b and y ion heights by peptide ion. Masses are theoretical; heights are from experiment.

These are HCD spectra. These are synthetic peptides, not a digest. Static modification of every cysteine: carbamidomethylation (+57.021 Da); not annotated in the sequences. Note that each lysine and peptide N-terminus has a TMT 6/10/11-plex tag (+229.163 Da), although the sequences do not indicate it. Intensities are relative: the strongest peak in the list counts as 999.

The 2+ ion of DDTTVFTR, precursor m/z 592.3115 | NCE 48
175.119 999 y(1)
276.167 160 y(2)
345.197 959 b(1)
423.235 130 y(3)
460.224 519 b(2)
522.303 90 y(4)
561.272 290 b(3)
623.351 60 y(5)
662.319 519 b(4)
724.399 350 y(6)
761.388 130 b(5)
839.426 210 y(7)
908.456 20 b(6)

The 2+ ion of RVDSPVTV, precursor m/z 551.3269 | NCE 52
118.086 352 y(1)
219.134 470 y(2)
344.203 587 b(4)++
386.271 646 b(1)
392.729 587 b(5)++
485.340 294 b(2)
600.367 999 b(3)
687.399 176 b(4)
784.451 59 b(5)

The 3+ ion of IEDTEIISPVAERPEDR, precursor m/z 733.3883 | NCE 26
175.119 759 y(1)
290.146 599 y(2)
336.675 370 y(5)++
343.254 110 b(1)
436.715 20 y(7)++
472.297 70 b(2)
516.241 120 y(4)
534.775 120 y(9)++
578.291 110 y(10)++
587.324 330 b(3)
634.833 50 y(11)++
672.342 20 y(5)
688.371 30 b(4)
691.375 220 y(12)++
755.897 30 y(13)++
806.420 569 y(14)++
817.414 330 b(5)
841.962 180 b(13)++
863.934 110 y(15)++
890.488 20 b(14)++
928.455 190 y(16)++
930.498 230 b(6)
955.009 789 b(15)++
1012.523 999 b(16)++
1043.582 100 b(7)
1068.543 40 y(9)
1130.614 100 b(8)
1155.575 10 y(10)
1526.815 40 b(12)

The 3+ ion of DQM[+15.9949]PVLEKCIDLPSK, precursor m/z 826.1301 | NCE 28
345.197 260 b(1)
376.276 160 y(1)
463.308 40 y(2)
473.256 130 b(2)
560.361 709 y(3)
620.291 180 b(3)
673.445 999 y(4)
708.402 110 b(8)++
709.926 300 y(8)++
774.447 170 y(9)++
788.472 290 y(5)
816.412 50 b(5)
830.989 190 y(10)++
844.959 120 b(10)++
901.556 80 y(6)
902.473 719 b(11)++
929.050 350 y(12)++
959.015 280 b(12)++
1058.539 60 b(7)
1061.586 80 y(7)
1066.597 90 y(14)++

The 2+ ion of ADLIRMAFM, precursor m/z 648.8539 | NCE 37
150.058 161 y(1)
297.127 276 y(2)
301.207 161 b(1)
399.755 539 b(5)++
416.234 746 b(2)
465.276 115 b(6)++
500.794 287 b(7)++
529.318 769 b(3)
574.328 299 b(8)++
642.402 356 b(4)
655.305 92 y(5)
768.390 161 y(6)
881.474 999 y(7)
996.501 321 y(8)